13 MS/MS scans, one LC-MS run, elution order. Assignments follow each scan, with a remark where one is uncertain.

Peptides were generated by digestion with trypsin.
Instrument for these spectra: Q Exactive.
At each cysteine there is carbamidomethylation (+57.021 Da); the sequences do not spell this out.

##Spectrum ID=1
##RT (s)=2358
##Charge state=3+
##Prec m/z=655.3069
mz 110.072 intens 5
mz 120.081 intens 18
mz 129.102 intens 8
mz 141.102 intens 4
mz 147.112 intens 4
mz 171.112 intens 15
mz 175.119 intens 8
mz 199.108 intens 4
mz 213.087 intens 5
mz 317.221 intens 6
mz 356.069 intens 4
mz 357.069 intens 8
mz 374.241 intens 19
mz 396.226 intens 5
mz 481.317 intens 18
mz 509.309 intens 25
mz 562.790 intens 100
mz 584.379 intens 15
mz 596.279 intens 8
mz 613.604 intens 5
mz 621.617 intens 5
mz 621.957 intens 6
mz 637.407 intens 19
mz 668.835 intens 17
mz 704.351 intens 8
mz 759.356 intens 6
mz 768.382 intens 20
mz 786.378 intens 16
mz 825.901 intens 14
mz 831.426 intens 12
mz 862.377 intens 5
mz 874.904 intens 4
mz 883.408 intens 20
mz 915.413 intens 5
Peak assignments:
m/z 175.119: y1 +R
m/z 831.426: y7
m/z 562.790: y9++ +HR
m/z 668.835: y11++ +PD
m/z 704.351: y12++ +A
m/z 768.382: y14++ +GA
m/z 825.901: y15++ +D
m/z 883.408: y16++ +D
m/z 199.108: b2 +TP
m/z 874.904: y16-NH3++
m/z 171.112: a2
m/z 213.087: internal PD
m/z 110.072: immonium H
Candidate: TPDDGAAPDHRPTNACIR
Chance of being right: 0.90
Backbone bonds with an ion: 8 of 17; Precursor neutral mass: 1962.899 Da

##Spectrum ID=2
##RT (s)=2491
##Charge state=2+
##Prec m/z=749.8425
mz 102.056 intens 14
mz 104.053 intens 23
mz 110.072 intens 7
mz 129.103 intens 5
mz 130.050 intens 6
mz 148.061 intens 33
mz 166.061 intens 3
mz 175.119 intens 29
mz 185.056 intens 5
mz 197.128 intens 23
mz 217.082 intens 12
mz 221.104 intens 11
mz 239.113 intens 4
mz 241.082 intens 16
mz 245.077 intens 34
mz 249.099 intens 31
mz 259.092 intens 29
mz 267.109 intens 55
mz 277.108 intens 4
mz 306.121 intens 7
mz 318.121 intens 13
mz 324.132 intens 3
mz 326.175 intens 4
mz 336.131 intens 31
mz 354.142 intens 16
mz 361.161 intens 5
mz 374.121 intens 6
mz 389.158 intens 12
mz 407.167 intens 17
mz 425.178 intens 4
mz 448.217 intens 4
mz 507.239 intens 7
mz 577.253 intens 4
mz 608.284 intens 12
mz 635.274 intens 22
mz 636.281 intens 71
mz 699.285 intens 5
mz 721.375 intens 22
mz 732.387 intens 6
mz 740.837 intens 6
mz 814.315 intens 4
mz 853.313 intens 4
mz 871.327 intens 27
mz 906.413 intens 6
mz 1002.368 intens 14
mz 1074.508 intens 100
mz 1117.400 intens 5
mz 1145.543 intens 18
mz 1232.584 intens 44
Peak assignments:
m/z 175.119: y1 +R
m/z 448.217: y4 +ASD
m/z 577.253: y5 +E
m/z 906.413: y8 +SLE
m/z 1074.508: y10 +PA
m/z 1145.543: y11 +A
m/z 1232.584: y12 +S
m/z 267.109: b2 +EH
m/z 354.142: b3 +S
m/z 425.178: b4 +A
m/z 608.284: y12-NH3++
m/z 249.099: b2-H2O
m/z 336.131: b3-H2O
m/z 407.167: b4-H2O
m/z 102.056: a1
m/z 239.113: a2
m/z 740.837: parent-H2O++
m/z 241.082: internal EE-H2O
m/z 259.092: internal EE
m/z 110.072: immonium H
Candidate: EHSAPASLEEASDR
Chance of being right: 0.99
Backbone bonds with an ion: 7 of 13; Precursor neutral mass: 1497.670 Da

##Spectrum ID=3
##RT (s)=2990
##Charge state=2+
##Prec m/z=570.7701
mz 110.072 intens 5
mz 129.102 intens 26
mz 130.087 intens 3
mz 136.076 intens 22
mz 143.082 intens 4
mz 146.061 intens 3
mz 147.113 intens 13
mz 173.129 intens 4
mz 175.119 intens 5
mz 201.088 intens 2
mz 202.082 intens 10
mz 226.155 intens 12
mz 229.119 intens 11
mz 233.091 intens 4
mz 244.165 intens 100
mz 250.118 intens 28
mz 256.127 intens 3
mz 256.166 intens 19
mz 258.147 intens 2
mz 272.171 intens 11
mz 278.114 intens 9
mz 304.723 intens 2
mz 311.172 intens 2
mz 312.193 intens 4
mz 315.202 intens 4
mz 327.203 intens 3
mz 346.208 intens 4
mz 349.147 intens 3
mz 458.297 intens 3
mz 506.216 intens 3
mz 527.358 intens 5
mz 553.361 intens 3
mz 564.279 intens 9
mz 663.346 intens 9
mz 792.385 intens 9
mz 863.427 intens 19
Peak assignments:
m/z 147.113: y1 +K
m/z 346.208: y3 +AQ
m/z 564.279: y5 +SM
m/z 663.346: y6 +V
m/z 792.385: y7 +E
m/z 863.427: y8 +A
m/z 278.114: b2 +NY
m/z 349.147: b3 +A
m/z 129.102: y1-H2O
m/z 130.087: y1-NH3
m/z 258.147: y2-NH3
m/z 250.118: a2
m/z 136.076: immonium Y
Candidate: NYAEVSMAQK
Chance of being right: 0.99
Backbone bonds with an ion: 6 of 9; Precursor neutral mass: 1139.526 Da

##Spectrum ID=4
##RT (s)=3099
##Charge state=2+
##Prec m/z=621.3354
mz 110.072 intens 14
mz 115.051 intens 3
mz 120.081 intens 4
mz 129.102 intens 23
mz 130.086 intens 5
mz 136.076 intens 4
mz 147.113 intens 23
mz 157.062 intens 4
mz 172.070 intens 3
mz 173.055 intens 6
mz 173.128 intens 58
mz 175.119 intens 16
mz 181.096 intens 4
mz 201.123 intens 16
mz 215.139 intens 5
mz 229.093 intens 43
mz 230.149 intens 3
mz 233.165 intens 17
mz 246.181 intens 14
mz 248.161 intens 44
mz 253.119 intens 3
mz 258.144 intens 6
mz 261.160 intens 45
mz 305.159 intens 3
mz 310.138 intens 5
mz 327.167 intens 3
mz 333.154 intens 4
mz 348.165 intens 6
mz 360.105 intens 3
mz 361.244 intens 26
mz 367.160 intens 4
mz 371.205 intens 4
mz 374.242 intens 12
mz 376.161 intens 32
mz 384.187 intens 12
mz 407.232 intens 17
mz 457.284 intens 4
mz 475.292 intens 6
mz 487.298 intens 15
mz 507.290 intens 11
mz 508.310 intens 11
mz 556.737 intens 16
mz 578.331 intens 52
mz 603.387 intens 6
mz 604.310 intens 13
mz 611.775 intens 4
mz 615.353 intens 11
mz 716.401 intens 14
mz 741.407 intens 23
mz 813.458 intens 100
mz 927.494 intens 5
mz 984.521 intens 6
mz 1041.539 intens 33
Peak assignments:
m/z 175.119: y1 +R
m/z 487.298: y4 +AQL
m/z 615.353: y5 +Q
m/z 716.401: y6 +T
m/z 813.458: y7 +P
m/z 407.232: y7++
m/z 927.494: y8 +N
m/z 984.521: y9 +G
m/z 1041.539: y10 +G
m/z 201.123: b2 +SL
m/z 258.144: b3 +G
m/z 173.128: a2
m/z 230.149: a3
m/z 229.093: internal GGN
m/z 327.167: internal PTQ
Candidate: SLGGNPTQAQLR
Chance of being right: 0.99
Backbone bonds with an ion: 8 of 11; Precursor neutral mass: 1240.656 Da

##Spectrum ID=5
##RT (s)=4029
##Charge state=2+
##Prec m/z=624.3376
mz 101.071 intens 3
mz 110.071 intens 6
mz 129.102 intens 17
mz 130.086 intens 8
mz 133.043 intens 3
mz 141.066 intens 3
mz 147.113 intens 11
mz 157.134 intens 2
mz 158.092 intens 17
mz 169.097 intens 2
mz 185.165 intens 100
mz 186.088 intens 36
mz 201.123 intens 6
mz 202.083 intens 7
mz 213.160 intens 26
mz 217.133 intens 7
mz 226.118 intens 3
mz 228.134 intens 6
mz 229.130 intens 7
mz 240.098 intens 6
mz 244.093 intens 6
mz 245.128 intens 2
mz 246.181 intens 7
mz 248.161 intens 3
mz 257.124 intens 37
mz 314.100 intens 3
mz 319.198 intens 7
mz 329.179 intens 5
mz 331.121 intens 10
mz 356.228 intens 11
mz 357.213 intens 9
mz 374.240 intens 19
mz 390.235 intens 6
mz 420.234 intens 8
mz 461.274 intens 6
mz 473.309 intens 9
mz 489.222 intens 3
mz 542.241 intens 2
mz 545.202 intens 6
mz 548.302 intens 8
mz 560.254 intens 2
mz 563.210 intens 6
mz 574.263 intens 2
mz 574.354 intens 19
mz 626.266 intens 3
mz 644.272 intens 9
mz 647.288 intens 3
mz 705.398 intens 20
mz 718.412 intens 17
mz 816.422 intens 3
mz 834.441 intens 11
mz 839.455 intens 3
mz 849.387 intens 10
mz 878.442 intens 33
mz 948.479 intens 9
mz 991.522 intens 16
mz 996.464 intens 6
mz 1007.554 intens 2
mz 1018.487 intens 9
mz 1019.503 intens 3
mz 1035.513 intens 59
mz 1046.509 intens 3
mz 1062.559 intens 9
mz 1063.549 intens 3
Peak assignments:
m/z 147.113: y1 +K
m/z 246.181: y2 +V
m/z 374.240: y3 +Q
m/z 473.309: y4 +V
m/z 574.354: y5 +T
m/z 705.398: y6 +M
m/z 834.441: y7 +E
m/z 948.479: y8 +N
m/z 1035.513: y9 +S
m/z 213.160: b2 +VI
m/z 129.102: y1-H2O
m/z 130.086: y1-NH3
m/z 356.228: y3-H2O
m/z 357.213: y3-NH3
m/z 816.422: y7-H2O
m/z 1018.487: y9-NH3
m/z 185.165: a2
m/z 201.123: internal IS
m/z 202.083: internal SN
m/z 228.134: internal VQ
m/z 244.093: internal NE
m/z 101.071: immonium Q
Candidate: VISNEMTVQVK
Chance of being right: 0.99
Backbone bonds with an ion: 9 of 10; Precursor neutral mass: 1246.661 Da

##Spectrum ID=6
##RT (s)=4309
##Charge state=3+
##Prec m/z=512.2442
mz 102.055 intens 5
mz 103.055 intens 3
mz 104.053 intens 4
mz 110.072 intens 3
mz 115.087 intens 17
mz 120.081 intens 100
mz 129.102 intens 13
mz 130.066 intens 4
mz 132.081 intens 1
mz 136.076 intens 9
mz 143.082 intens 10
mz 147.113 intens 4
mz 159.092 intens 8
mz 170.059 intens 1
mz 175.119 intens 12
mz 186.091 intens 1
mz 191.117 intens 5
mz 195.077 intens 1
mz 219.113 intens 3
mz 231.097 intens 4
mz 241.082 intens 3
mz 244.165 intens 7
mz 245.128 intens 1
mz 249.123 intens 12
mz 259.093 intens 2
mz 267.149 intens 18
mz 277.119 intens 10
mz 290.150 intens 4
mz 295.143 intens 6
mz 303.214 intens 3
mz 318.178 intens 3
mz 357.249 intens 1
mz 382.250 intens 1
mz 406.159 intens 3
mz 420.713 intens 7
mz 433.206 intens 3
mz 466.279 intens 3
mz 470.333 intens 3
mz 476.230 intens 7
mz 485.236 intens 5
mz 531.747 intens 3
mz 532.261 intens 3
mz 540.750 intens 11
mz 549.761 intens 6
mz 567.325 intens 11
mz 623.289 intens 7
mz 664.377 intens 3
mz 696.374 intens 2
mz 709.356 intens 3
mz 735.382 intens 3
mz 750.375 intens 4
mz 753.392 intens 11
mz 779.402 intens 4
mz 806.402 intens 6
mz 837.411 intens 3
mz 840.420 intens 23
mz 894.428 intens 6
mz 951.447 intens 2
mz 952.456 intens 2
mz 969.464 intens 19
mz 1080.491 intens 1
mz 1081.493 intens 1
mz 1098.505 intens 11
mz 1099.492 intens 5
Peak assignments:
m/z 175.119: y1 +R
m/z 303.214: y2 +K
m/z 466.279: y3 +Y
m/z 567.325: y4 +T
m/z 696.374: y5 +E
m/z 753.392: y6 +G
m/z 840.420: y7 +S
m/z 420.713: y7++
m/z 969.464: y8 +E
m/z 485.236: y8++
m/z 1098.505: y9 +E
m/z 549.761: y9++
m/z 623.289: y10++ +F
m/z 143.082: b2 +AA
m/z 290.150: b3 +F
m/z 735.382: y6-H2O
m/z 951.447: y8-H2O
m/z 476.230: y8-H2O++
m/z 1080.491: y9-H2O
m/z 540.750: y9-H2O++
m/z 115.087: a2
m/z 191.117: internal AF-CO
m/z 219.113: internal AF
m/z 231.097: internal ET
m/z 241.082: internal EE-H2O
m/z 249.123: internal FE-CO
m/z 259.093: internal EE
m/z 267.149: internal FF-CO
m/z 277.119: internal FE
m/z 295.143: internal FF
m/z 406.159: internal FEE
m/z 102.055: immonium E
m/z 120.081: immonium F
m/z 136.076: immonium Y
m/z 1081.493: y9-H2O isotope
Candidate: AAFFEESGETYKR
Chance of being right: 0.99
Backbone bonds with an ion: 11 of 12; Precursor neutral mass: 1533.711 Da

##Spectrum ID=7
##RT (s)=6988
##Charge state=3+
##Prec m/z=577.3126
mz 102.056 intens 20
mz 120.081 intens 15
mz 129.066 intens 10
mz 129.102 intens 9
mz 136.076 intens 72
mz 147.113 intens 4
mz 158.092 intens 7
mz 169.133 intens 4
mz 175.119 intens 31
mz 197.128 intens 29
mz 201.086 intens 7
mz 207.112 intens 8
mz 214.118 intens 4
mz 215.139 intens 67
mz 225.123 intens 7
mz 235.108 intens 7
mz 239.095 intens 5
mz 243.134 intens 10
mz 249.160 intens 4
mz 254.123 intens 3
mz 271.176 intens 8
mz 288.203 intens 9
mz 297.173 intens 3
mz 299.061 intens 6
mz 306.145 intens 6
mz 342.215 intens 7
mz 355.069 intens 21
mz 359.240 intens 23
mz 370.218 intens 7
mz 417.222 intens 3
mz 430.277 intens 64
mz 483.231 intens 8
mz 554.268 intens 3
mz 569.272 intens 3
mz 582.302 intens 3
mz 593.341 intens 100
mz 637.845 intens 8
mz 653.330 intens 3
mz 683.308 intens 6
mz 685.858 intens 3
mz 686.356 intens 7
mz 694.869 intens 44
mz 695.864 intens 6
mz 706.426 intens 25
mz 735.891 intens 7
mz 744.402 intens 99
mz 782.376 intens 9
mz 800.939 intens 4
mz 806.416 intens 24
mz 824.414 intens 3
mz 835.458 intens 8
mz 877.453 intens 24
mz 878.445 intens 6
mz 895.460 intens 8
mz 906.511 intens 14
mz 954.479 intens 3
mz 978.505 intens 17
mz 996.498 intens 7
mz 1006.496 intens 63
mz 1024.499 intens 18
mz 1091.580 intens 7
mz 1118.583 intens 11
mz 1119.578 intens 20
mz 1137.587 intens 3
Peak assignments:
m/z 175.119: y1 +R
m/z 288.203: y2 +L
m/z 359.240: y3 +A
m/z 430.277: y4 +A
m/z 593.341: y5 +Y
m/z 297.173: y5++
m/z 706.426: y6 +I
m/z 835.458: y7 +E
m/z 906.511: y8 +A
m/z 1118.583: y10 +PD
m/z 637.845: y11++ +R
m/z 694.869: y12++ +N
m/z 744.402: y13++ +V
m/z 800.939: y14++ +I
m/z 243.134: b2 +EI
m/z 824.414: b7
m/z 895.460: b8 +A
m/z 1024.499: b9 +E
m/z 1137.587: b10 +I
m/z 686.356: b12++ +YA
m/z 158.092: y1-NH3
m/z 271.176: y2-NH3
m/z 342.215: y3-NH3
m/z 685.858: y12-H2O++
m/z 735.891: y13-NH3++
m/z 225.123: b2-H2O
m/z 806.416: b7-H2O
m/z 877.453: b8-H2O
m/z 878.445: b8-NH3
m/z 1006.496: b9-H2O
m/z 1119.578: b10-H2O
m/z 102.056: a1
m/z 215.139: a2
m/z 201.086: internal AE
m/z 207.112: internal YA-CO
m/z 214.118: internal VN
m/z 235.108: internal YA
m/z 306.145: internal YAA
m/z 370.218: internal VNR
m/z 483.231: internal NRPD
m/z 136.076: immonium Y
Candidate: EIVNRPDAEIYAALR
Chance of being right: 0.99
Backbone bonds with an ion: 13 of 14; Precursor neutral mass: 1728.916 Da

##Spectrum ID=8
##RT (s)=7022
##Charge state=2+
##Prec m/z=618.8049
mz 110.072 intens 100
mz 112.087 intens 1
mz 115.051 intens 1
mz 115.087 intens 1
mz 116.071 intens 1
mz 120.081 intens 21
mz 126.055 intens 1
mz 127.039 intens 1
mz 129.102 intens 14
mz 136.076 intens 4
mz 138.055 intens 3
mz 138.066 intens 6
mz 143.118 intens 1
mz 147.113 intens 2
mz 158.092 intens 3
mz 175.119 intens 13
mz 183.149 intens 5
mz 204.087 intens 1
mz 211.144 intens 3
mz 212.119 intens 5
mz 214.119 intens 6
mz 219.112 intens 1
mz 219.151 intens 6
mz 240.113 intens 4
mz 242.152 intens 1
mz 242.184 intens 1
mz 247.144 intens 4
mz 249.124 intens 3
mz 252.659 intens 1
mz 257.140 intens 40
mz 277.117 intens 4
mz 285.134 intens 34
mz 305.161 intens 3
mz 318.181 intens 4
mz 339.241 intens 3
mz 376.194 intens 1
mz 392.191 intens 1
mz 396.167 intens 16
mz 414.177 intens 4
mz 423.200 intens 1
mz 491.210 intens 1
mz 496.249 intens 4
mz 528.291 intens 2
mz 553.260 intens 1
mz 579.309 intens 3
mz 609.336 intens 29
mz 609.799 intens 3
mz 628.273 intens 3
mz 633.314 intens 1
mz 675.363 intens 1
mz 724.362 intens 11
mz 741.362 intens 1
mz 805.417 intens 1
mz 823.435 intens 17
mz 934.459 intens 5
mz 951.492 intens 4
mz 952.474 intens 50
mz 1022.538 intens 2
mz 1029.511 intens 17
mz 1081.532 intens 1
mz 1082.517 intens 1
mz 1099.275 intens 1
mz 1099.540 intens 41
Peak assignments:
m/z 175.119: y1 +R
m/z 496.249: y4 +SSF
m/z 609.336: y5 +L
m/z 724.362: y6 +D
m/z 823.435: y7 +V
m/z 952.474: y8 +E
m/z 1099.540: y9 +F
m/z 285.134: b2 +HF
m/z 414.177: b3 +E
m/z 628.273: b5 +VD
m/z 741.362: b6 +L
m/z 158.092: y1-NH3
m/z 305.161: y2-NH3
m/z 392.191: y3-NH3
m/z 805.417: y7-H2O
m/z 934.459: y8-H2O
m/z 1081.532: y9-H2O
m/z 1082.517: y9-NH3
m/z 396.167: b3-H2O
m/z 257.140: a2
m/z 609.799: parent-H2O++
m/z 249.124: internal FE-CO
m/z 277.117: internal FE
m/z 491.210: internal FEVD
m/z 110.072: immonium H
m/z 112.087: immonium R-NH3
m/z 120.081: immonium F
Candidate: HFEVDLSSFR
Chance of being right: 0.99
Backbone bonds with an ion: 7 of 9; Precursor neutral mass: 1235.595 Da

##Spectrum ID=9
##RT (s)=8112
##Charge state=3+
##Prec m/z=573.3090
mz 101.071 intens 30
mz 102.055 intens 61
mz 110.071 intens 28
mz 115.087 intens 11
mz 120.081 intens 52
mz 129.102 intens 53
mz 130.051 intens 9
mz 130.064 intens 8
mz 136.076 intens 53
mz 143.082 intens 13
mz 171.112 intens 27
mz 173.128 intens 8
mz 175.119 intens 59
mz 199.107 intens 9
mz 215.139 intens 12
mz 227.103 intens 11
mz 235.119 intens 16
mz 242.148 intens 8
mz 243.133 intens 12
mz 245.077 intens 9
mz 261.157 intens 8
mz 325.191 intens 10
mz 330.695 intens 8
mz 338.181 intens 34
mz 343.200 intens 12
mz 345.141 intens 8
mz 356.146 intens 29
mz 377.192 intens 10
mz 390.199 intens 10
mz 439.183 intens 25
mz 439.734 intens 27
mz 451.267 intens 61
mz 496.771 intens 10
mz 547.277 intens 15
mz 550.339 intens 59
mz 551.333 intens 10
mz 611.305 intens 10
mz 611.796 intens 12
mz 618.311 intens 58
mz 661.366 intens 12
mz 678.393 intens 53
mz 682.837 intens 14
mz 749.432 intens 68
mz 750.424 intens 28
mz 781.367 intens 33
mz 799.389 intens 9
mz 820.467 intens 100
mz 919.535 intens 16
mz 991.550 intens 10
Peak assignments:
m/z 175.119: y1 +R
m/z 338.181: y2 +Y
m/z 451.267: y3 +L
m/z 550.339: y4 +V
m/z 678.393: y5 +Q
m/z 749.432: y6 +A
m/z 820.467: y7 +A
m/z 919.535: y8 +V
m/z 171.112: b2 +LG
m/z 242.148: b3 +A
m/z 343.200: b4 +T
m/z 799.389: b8
m/z 661.366: y5-NH3
m/z 325.191: b4-H2O
m/z 781.367: b8-H2O
m/z 115.087: internal AA-CO
m/z 143.082: internal AA
m/z 199.107: internal TP
m/z 227.103: internal PE
m/z 356.146: internal PEE
m/z 101.071: immonium Q
m/z 102.055: immonium E
m/z 136.076: immonium Y
Candidate: LGATPEETVAAQVLYR
Chance of being right: 0.99
Backbone bonds with an ion: 11 of 15; Precursor neutral mass: 1716.905 Da

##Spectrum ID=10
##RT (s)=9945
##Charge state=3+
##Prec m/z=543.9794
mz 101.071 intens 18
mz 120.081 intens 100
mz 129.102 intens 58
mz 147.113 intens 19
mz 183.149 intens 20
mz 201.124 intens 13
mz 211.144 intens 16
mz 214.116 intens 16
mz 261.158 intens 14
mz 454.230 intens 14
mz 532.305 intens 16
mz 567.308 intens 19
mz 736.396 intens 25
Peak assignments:
m/z 147.113: y1 +K
m/z 261.158: y2 +N
m/z 532.305: y5 +SAL
m/z 736.396: y7 +GF
m/z 454.230: b4
m/z 567.308: b5 +I
m/z 129.102: y1-H2O
m/z 201.124: a2
m/z 183.149: internal PI-CO
m/z 211.144: internal PI
m/z 101.071: immonium Q
m/z 120.081: immonium F
Candidate: LDQPIILTGFSALNK
Chance of being right: 0.90
Backbone bonds with an ion: 6 of 14; Precursor neutral mass: 1628.916 Da

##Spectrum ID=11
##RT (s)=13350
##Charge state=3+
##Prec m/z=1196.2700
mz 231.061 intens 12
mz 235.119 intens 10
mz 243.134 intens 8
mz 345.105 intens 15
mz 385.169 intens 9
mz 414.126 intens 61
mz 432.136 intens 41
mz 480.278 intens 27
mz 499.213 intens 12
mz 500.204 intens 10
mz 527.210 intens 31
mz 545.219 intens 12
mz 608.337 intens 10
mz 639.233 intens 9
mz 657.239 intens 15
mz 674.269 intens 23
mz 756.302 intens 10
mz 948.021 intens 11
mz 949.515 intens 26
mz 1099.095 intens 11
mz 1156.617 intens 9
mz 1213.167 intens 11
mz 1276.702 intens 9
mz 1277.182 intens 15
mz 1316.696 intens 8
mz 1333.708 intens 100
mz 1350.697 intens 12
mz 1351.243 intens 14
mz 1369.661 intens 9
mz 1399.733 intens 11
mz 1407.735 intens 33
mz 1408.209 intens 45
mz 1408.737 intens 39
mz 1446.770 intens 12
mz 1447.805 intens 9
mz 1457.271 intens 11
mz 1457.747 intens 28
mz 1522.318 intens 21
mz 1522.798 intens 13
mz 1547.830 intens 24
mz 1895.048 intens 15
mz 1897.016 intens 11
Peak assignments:
m/z 480.278: y4
m/z 608.337: y5 +Q
m/z 949.515: y9
m/z 1333.708: y13
m/z 1446.770: y14 +L
m/z 1547.830: y15 +T
m/z 1895.048: y18 +PHL
m/z 948.021: y18++
m/z 1276.702: y25++
m/z 1407.735: y27++ +DF
m/z 1457.271: y28++ +V
m/z 231.061: b2 +DD
m/z 345.105: b3 +N
m/z 432.136: b4 +S
m/z 545.219: b5 +L
m/z 674.269: b6 +E
m/z 1316.696: y13-NH3
m/z 414.126: b4-H2O
m/z 527.210: b5-H2O
m/z 657.239: b6-NH3
m/z 756.302: b7-NH3
m/z 235.119: internal PH
m/z 243.134: internal LE
Candidate: DDNSLEVDFGALDLSTPHLTLPSSIGNGLQFVSK
Chance of being right: 0.90
Backbone bonds with an ion: 14 of 33; Precursor neutral mass: 3585.788 Da

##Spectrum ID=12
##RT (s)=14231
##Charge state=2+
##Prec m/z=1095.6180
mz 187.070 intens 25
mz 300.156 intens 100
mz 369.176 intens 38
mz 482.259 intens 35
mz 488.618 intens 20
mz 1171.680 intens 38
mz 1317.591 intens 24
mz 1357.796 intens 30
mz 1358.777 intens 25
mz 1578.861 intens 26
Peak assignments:
m/z 1171.680: y11
m/z 1357.796: y13 +SV
m/z 187.070: b2 +DA
m/z 300.156: b3 +L
m/z 482.259: b5-H2O
Candidate: DALLSLGYSVSPTVLDLLVSK
Chance of being right: 0.60
Other candidates: another sequence or form (0.40)
Precursor neutral mass: 2189.221 Da

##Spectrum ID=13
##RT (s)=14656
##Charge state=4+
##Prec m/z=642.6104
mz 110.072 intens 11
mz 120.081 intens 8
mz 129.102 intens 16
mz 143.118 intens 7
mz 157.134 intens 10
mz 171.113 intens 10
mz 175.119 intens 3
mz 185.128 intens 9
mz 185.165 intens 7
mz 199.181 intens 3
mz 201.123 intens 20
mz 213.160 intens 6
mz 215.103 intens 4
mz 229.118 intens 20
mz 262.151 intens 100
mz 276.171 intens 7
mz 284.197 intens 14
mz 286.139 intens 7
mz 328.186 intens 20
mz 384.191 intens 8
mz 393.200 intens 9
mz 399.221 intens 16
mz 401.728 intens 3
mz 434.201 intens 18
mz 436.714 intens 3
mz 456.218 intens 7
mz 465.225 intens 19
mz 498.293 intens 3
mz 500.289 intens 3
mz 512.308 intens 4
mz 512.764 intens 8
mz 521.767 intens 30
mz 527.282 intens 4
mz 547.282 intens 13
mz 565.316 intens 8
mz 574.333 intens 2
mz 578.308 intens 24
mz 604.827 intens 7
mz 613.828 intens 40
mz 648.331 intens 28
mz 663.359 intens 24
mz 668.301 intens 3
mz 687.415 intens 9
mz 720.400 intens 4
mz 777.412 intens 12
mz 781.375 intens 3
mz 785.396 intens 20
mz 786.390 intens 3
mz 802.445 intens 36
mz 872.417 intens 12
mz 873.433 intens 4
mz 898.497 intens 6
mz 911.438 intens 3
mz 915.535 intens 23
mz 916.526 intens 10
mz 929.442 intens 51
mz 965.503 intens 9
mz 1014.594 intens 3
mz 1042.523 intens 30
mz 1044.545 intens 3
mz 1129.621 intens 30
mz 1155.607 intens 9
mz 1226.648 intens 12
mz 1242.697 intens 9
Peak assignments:
m/z 175.119: y1 +R
m/z 262.151: y2 +S
m/z 434.201: y4 +GD
m/z 547.282: y5 +I
m/z 648.331: y6 +T
m/z 785.396: y7 +H
m/z 393.200: y7++
m/z 872.417: y8 +S
m/z 436.714: y8++
m/z 929.442: y9 +G
m/z 465.225: y9++
m/z 1042.523: y10 +L
m/z 521.767: y10++
m/z 1155.607: y11 +L
m/z 578.308: y11++
m/z 1226.648: y12 +A
m/z 613.828: y12++
m/z 663.359: y13++ +V
m/z 777.412: y15++ +DL
m/z 276.171: b2 +FK
m/z 574.333: b5 +LQG
m/z 687.415: b6 +L
m/z 802.445: b7 +D
m/z 401.728: b7++
m/z 915.535: b8 +I
m/z 1014.594: b9 +V
m/z 1129.621: b10 +D
m/z 565.316: b10++
m/z 1242.697: b11 +L
m/z 384.191: y7-H2O++
m/z 911.438: y9-H2O
m/z 456.218: y9-H2O++
m/z 512.764: y10-H2O++
m/z 604.827: y12-H2O++
m/z 500.289: b4-NH3
m/z 898.497: b8-NH3
m/z 143.118: internal GL-CO
m/z 157.134: internal AL-CO
m/z 171.113: internal GL
m/z 185.128: internal AL
m/z 185.165: internal IV-CO
m/z 201.123: internal LD-CO
m/z 213.160: internal IV
m/z 215.103: internal VD
m/z 229.118: internal LD
m/z 284.197: internal LVA
m/z 286.139: internal GLD
m/z 328.186: internal DIV
m/z 399.221: internal GLDI
m/z 110.072: immonium H
m/z 120.081: immonium F
Candidate: FKLQGLDIVDLVALLGSHTIGDSR
Chance of being right: 0.98
Backbone bonds with an ion: 19 of 23; Precursor neutral mass: 2566.412 Da